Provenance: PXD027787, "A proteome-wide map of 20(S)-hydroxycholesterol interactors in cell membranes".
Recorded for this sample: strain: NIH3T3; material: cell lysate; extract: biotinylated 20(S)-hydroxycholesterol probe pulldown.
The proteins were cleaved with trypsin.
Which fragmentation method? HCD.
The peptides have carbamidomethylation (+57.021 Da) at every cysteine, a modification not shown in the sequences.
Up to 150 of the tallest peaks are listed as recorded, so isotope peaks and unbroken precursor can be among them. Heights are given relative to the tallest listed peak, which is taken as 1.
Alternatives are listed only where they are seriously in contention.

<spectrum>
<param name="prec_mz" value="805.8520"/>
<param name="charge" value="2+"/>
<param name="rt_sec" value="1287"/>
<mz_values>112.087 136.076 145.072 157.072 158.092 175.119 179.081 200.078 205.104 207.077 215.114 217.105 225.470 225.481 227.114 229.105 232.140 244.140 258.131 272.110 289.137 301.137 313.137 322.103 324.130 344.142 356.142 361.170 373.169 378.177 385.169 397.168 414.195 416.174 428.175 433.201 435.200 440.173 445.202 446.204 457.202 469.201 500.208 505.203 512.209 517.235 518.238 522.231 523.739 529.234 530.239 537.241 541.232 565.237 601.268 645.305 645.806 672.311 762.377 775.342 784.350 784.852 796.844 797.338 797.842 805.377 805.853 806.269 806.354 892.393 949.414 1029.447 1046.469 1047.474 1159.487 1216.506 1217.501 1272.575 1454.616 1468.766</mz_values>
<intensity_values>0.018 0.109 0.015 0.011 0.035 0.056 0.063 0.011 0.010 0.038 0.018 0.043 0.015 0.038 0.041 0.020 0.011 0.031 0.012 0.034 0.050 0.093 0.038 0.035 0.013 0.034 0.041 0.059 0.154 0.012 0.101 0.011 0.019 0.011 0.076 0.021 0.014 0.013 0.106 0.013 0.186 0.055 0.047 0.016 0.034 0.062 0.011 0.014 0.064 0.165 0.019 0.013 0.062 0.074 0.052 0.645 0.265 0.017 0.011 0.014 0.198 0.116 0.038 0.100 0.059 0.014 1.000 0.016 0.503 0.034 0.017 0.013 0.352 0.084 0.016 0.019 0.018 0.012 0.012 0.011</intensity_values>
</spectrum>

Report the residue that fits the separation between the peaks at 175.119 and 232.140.
Peak-to-peak difference 57.021; matches glycine (G), residue mass 57.021.

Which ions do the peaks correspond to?
y1 +R	175.12
y2 +G	232.14
y6	672.31
y8 +GY	892.39
y9 +G	949.41
y10 +P	1046.47
y10²⁺	523.74
y12²⁺ +SR	645.31
b1 +[Carbamyl]-Y	207.08
b2 +D	322.10
b4 +SR	565.24
b10	1159.49
b11 +G	1216.51
y1-NH3	158.09
y2-NH3	215.11
y3-NH3	378.18
y4-NH3	435.20
y10-NH3	1029.45
y12-NH3	1272.58
a1	179.08
a4	537.24
prec-H2O²⁺	796.84
prec-NH3²⁺	797.34
prec²⁺	805.85
int SR	244.14
R-NH3 immonium	112.09
Y immonium	136.08
y12²⁺ M+1	645.81
prec-NH3²⁺ M+1	797.84
prec²⁺ M+1	806.35
y10 M+1	1047.47
b11 M+1	1217.50

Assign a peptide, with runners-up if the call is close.
1. [Carbamyl]-YDSRPGGYGYGYGR: 0.85
2. other: 0.15

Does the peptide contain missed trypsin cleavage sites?
Missed sites: 0.